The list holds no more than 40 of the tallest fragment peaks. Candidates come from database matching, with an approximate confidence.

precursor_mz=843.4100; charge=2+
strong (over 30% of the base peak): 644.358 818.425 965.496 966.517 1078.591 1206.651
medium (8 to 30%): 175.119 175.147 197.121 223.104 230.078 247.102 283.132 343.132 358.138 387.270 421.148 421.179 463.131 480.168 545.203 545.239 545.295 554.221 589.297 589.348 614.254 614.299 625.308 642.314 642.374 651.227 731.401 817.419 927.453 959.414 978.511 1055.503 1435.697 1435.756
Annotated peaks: 175.119 is y1, 387.270 is y3, 644.358 is y6, 731.401 is y7, 818.425 is y8, 965.496 is y9, 1078.591 is y10, 1206.651 is y11, 1435.697 is y13, 480.168 is b4, 223.104 is a2, 230.078 is ND internal
Assignment: SYNDQLFSSAADVLR
Confidence in the match: secure
Other contenders: none
Formula: C73H112N20O26
Precursor mass error: -0.1 ppm
Backbone bonds with an ion: 9 of 14
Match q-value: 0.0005
From protein: RING-type E3 ubiquitin transferase (LOC101501326, A0A1S3DXD7)
Precursor neutral mass: 1684.805 Da

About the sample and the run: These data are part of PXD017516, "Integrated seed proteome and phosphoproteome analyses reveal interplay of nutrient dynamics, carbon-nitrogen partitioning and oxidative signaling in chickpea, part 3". Species of origin: Cicer arietinum. Phosphoproteome study of chickpea seeds across three sequential developmental phases (nutrient synthesis, accumulation and utilization), spanning the photoheterotrophic developing seed to mature and germinating seeds. TiO2-enriched phosphopeptides from each phase were analysed in triplicate. Experimental condition: material: seed; extract: TiO2 phosphopeptide enrichment. The proteins underwent trypsin digestion. Instrument of acquisition: TripleTOF 6600.